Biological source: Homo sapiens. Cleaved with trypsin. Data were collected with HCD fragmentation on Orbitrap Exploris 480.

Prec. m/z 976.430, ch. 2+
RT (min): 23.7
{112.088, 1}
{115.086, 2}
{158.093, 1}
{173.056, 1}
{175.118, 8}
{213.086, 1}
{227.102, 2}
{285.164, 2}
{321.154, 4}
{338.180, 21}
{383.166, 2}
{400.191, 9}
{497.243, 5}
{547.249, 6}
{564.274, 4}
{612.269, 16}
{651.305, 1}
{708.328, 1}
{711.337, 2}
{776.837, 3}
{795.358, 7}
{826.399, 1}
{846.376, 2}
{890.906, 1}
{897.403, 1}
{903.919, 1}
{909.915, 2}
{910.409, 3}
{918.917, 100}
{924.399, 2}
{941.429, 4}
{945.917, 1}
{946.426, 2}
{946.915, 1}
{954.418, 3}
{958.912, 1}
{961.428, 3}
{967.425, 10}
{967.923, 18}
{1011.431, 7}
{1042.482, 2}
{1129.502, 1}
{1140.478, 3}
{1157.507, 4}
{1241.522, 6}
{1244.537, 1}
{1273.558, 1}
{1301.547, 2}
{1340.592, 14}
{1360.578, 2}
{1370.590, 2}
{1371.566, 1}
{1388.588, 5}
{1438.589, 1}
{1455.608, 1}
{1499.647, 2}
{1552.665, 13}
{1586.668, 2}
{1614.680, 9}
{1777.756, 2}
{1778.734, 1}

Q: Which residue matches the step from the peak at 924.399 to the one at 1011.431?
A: The residue mass of serine (S) is 87.032, which matches the gap of 87.032.

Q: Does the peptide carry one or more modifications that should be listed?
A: No reportable modification.

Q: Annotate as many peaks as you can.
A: 112.088 -> Imm-R-NH3; 158.093 -> y(1)-NH3; 173.056 -> b(2); 175.118 -> y(1); 213.086 -> internal-PD; 227.102 -> internal-PE; 285.164 -> internal-GAR; 321.154 -> y(2)-NH3; 338.180 -> y(2); 383.166 -> b(4)-NH3; 400.191 -> b(4); 497.243 -> b(5); 547.249 -> y(4)-NH3; 564.274 -> y(4); 612.269 -> b(6); 651.305 -> y(5); 708.328 -> y(6); 711.337 -> b(7); 776.837 -> y(14) 2+; 795.358 -> y(7); 846.376 -> y(15)-NH3 2+; 909.915 -> y(17)-H2O 2+; 910.409 -> y(17)-NH3 2+; 918.917 -> y(17) 2+; 924.399 -> y(8); 941.429 -> b(9); 967.425 -> precursor-H2O 2+; 967.923 -> precursor-NH3 2+; 1011.431 -> y(9); 1129.502 -> a(11); 1140.478 -> y(10); 1157.507 -> b(11); 1241.522 -> y(11); 1244.537 -> b(12); 1273.558 -> a(13); 1301.547 -> b(13); 1340.592 -> y(12); 1371.566 -> b(14)-NH3; 1388.588 -> b(14); 1438.589 -> y(13)-NH3; 1455.608 -> y(13); 1552.665 -> y(14); 1614.680 -> b(16); 1777.756 -> b(17)

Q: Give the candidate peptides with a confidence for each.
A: DGARPDVTESESGSPEYR, probability 0.99

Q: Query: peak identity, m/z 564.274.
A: What appears at m/z 564.274 is y(4), namely the last 4 residues (PEYR), charge 1+.

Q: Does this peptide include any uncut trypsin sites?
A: No missed sites.

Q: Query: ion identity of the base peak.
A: m/z 918.917 is identified as y(17) 2+, representing the last 17 residues (GARPDVTESESGSPEYR), charge 2+.